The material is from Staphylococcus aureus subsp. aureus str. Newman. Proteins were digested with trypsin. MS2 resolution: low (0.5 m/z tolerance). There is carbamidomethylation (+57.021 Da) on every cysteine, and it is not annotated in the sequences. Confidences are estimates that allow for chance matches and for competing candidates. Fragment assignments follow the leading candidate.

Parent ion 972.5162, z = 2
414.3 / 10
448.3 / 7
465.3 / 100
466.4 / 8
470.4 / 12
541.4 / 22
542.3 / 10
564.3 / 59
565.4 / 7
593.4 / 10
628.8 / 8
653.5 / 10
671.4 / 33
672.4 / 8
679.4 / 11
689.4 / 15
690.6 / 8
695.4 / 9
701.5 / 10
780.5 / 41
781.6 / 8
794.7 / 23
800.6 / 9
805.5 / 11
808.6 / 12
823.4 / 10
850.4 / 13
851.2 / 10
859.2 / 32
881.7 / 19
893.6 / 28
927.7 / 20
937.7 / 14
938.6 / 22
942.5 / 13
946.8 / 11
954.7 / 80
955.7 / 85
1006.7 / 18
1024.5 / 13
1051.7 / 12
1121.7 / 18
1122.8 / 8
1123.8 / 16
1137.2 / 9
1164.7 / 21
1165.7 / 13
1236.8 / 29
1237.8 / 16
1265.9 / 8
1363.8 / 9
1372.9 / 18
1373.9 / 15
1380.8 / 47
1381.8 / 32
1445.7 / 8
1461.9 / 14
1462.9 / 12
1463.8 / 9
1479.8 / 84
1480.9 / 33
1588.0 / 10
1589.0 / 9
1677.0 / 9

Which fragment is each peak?
465.3 = y4, 564.3 = y5, 679.4 = y6, 780.5 = y7, 893.6 = y8, 1006.7 = y9, 1121.7 = y10, 1236.8 = y11, 1372.9 = y12, 1588.0 = y14, 794.7 = y14(2+), 859.2 = y15(2+), 823.4 = b7, 938.6 = b8, 1051.7 = b9, 1164.7 = b10, 1265.9 = b11, 1380.8 = b12, 1479.8 = b13, 448.3 = y4-NH3, 805.5 = b7-H2O, 1363.8 = b12-NH3, 1461.9 = b13-H2O, 466.4 = y4 isotope, 565.4 = y5 isotope, 781.6 = y7 isotope, 1122.8 = y10 isotope, 1165.7 = b10 isotope, 1237.8 = y11 isotope, 1373.9 = y12 isotope, 1381.8 = b12 isotope, 1462.9 = b13-H2O isotope, 1480.9 = b13 isotope, 1589.0 = y14 isotope

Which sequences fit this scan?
{"NLESQK[Label:13C(6)15N(2)]DDLITDVPVNK[Label:13C(6)15N(2)]": 0.99}

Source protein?
ABC transporter, substrate-binding protein (NWMN_0173, A0A0H3KDN6), residues 217 to 233.